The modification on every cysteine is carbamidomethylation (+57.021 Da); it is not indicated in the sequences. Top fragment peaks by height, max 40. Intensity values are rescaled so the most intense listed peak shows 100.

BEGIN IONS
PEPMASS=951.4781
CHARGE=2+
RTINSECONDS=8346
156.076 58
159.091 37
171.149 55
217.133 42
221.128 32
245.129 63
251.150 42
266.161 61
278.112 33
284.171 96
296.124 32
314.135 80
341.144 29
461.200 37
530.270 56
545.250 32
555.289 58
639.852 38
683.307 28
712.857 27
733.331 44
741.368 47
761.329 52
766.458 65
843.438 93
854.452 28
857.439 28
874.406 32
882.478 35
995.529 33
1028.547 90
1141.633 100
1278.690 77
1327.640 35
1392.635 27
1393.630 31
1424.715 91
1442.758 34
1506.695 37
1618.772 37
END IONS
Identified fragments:
| m/z | ion |
|---|---|
| 217.133 | PF-CO internal |
| 245.129 | PF internal |
| 251.150 | HL internal |
| 266.161 | y2-H2O |
| 284.171 | y2 |
| 296.124 | b3-H2O |
| 314.135 | b3 |
| 461.200 | b4 |
| 545.250 | PFYH internal |
| 639.852 | y11^2+ |
| 712.857 | y12-NH3^2+ |
| 733.331 | a6 |
| 761.329 | b6 |
| 766.458 | y7 |
| 843.438 | y14^2+ |
| 874.406 | b7 |
| 1028.547 | y9 |
| 1141.633 | y10 |
| 1278.690 | y11 |
| 1392.635 | b12 |
| 1393.630 | b12 M+1 |
| 1424.715 | y12-NH3 |
| 1618.772 | b14 |
Top hit: SEPFYHLFDGQALLHK (prob. 99%)
Theoretical neutral mass: 1900.9472 Da
Backbone bonds with an ion: 9 of 15
From protein: Retinoid isomerohydrolase (RPE65, Q16518)
Observed mass: 1900.942 Da
Stretches of unproven order: S1-E2, F8-D9, G10-A12, H15-K16

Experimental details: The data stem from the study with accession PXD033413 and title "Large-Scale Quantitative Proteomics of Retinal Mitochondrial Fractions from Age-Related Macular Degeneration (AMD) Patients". Species of origin: Homo sapiens. The sample: material: retinal pigment epithelium, organelle-enriched fraction; clinical group: early AMD (Minnesota Grading System stage 2). The protease used was trypsin. Instrument of acquisition: Orbitrap Fusion Lumos.